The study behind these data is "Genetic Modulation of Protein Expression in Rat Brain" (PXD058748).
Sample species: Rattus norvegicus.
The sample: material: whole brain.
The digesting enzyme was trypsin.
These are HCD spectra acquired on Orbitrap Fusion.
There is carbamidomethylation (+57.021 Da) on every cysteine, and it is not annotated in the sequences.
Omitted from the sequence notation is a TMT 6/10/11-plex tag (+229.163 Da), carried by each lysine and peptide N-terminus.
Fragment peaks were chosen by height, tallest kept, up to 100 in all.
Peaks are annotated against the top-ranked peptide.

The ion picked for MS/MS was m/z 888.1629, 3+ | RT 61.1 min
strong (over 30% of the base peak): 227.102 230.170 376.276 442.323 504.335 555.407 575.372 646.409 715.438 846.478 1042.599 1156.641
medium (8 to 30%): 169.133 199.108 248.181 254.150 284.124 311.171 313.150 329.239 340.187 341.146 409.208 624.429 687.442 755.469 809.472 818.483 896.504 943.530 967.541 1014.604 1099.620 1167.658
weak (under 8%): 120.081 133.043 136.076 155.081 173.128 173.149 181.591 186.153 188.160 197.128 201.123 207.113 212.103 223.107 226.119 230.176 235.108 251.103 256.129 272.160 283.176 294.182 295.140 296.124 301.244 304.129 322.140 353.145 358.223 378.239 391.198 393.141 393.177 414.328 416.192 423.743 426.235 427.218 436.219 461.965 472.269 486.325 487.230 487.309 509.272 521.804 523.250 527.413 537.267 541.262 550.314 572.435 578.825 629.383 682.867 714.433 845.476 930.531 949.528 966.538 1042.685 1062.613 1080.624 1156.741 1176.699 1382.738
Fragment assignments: 133.043 Imm-C(cam), 136.076 Imm-Y, 155.081 int(GP), 169.133 int(PV-CO), 173.128 int(LS-CO), 197.128 int(PV), 199.108 int(PE-CO), 201.123 int(LS), 207.113 int(YA-CO), 212.103 int(GGP), 223.107 int(SY-CO), 227.102 int(PE), 230.170 cleaved tag, 235.108 int(YA), 251.103 int(SY), 254.150 int(PVG), 272.160 int(SLA), 284.124 int(GPE), 301.244 a_1, 304.129 int(ASY-H2O), 311.171 int(PVGG), 322.140 int(ASY), 329.239 b_1, 340.187 int(PEL), 341.146 int(GGPE), 376.276 y_1, 393.177 int(ASYA), 414.328 a_2, 427.218 int(PELS), 442.323 b_2, 486.325 y_2-H2O, 487.309 y_2-NH3, 504.335 y_2, 527.413 a_3, 537.267 int(PVGGPE), 555.407 b_3, 575.372 y_3, 629.383 y_4-NH3, 646.409 y_4, 687.442 a_4, 715.438 b_4, 809.472 y_5, 818.483 a_5, 846.478 b_5, 896.504 y_6, 943.530 b_6, 949.528 y_7-H2O, 967.541 y_7, 1014.604 a_7, 1042.599 b_7, 1062.613 y_8-H2O, 1080.624 y_8, 1099.620 b_8, 1156.641 b_9, 1167.658 y_9, 1382.738 b_11
Assignment: VLICMPVGGPELSLASYAAQK (99%)
Modified residues: only the fixed ones; Chemical formula: C114[13C]8H202N26[15N]2O33S2; Mass error: +1.1 ppm; Bond coverage: 19 of 20; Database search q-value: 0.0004; Source protein: Phosphatase and actin regulator 1 (Phactr1, P62024); Position in protein: 245-265; Neutral mass: 2661.467 Da; Stretches of unproven order: P10-E11